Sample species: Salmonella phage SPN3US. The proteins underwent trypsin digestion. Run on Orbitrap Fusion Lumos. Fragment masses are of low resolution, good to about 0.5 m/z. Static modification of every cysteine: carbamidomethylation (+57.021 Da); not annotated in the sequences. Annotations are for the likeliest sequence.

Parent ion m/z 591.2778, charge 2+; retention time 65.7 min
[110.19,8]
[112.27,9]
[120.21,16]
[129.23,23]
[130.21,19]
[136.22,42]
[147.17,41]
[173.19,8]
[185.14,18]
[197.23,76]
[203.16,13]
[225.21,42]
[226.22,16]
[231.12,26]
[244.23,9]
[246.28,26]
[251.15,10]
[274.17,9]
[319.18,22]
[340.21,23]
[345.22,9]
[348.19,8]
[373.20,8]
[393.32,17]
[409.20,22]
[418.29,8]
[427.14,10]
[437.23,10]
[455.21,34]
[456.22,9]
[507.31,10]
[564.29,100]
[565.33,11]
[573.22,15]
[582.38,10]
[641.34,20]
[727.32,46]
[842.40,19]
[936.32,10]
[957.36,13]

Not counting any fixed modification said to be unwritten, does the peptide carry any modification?
Yes. Modification list: cyclisation to pyroglutamate on the N-terminus.

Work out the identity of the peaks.
147.17 -> y1 | 246.28 -> y2 | 393.32 -> y3 | 507.31 -> y4 | 564.29 -> y5 | 727.32 -> y6 | 842.40 -> y7 | 957.36 -> y8 | 225.21 -> b2 | 340.21 -> b3 | 455.21 -> b4 | 936.32 -> b8 | 129.23 -> y1-18 | 437.23 -> b4-18 | 197.23 -> a2 | 427.14 -> a4 | 582.38 -> precursor-18(2+) | 120.21 -> Imm-F | 136.22 -> Imm-Y | 456.22 -> b4 iso1 | 565.33 -> y5 iso1

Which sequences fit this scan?
#1 [Gln->pyro-Glu]-QIDDYGNFVK: very high, 99%

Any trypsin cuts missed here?
The peptide contains none.

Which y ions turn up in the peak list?
y1, y2, y3, y4, y5, y6, y7 and y8.